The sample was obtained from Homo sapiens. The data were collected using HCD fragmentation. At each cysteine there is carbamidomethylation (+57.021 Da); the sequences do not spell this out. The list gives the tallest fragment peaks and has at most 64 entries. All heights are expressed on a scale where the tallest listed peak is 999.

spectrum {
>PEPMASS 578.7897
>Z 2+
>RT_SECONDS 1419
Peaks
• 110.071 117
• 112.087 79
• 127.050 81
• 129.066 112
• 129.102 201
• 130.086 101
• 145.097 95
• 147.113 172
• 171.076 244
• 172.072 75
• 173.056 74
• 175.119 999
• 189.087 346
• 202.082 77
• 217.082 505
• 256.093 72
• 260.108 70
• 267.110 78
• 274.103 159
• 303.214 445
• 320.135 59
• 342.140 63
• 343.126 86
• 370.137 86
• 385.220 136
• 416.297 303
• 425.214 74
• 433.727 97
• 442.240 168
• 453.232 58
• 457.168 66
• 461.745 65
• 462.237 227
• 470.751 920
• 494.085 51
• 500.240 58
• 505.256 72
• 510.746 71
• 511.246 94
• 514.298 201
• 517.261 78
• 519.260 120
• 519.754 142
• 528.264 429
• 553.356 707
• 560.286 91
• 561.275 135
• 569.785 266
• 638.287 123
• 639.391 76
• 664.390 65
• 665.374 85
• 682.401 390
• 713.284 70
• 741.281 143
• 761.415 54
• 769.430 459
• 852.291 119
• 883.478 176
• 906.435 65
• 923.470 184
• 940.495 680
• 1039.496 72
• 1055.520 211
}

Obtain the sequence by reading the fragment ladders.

Precursor m/z 578.7897 at 2+ works out to 1155.565 Da neutral mass.

y-ion series, C-terminus onward, starting at 19.018 (water plus a proton):
y1 175.119: +156.101 = R
y2 303.214: +128.095 = K
y3 416.297: +113.083 = L/I
y4 553.356: +137.059 = H
y5 682.401: +129.045 = E
y6 769.430: +87.029 = S
y7 883.478: +114.048 = N
y8 940.495: +57.017 = G
y9 1055.520: +115.025 = D
Beyond the last y ion, up to the whole peptide (MH+): 101.05 = T

b ions, from the N-terminus, starting at a proton (1.007):
b2 217.082: +216.075 = perhaps D + T, or E + S (order unknown)
b3 274.103: +57.021 = G
b ion 741.281: +467.178 = a stretch of undetermined residues
Gap from the last b ion to MH+ - H2O: 397.28 = a stretch of undetermined residues

Match: TDGNSEHLKR, calculated mass 1155.563 Da. The masses do not tell L from I, so that choice is not read from the ladders.

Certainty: near certain
Annotation: y1 at 175.119, y8 2+ at 470.751, y4 at 553.356, y8 at 940.495, b2 at 217.082, y6 at 769.430, y2 at 303.214, y9 2+ at 528.264, y5 at 682.401, a2 at 189.087, y3 at 416.297, precursor-H2O 2+ at 569.785, y8-NH3 2+ at 462.237, y9 at 1055.520, y8-NH3 at 923.470, y7 at 883.478, y7 2+ at 442.240, b3 at 274.103, b7 at 741.281, y9-NH3 2+ at 519.754, y6 2+ at 385.220, y9-H2O 2+ at 519.260, immonium H at 110.071, y7-NH3 2+ at 433.727, b4-H2O at 370.137, y5-NH3 at 665.374, immonium R-NH3 at 112.087, int. EH at 267.110, int. NS at 202.082, int. GN at 172.072, int. DG at 173.056, b3-H2O at 256.093, a7 at 713.284, b5-H2O at 457.168, y8-H2O 2+ at 461.745, y5-H2O at 664.390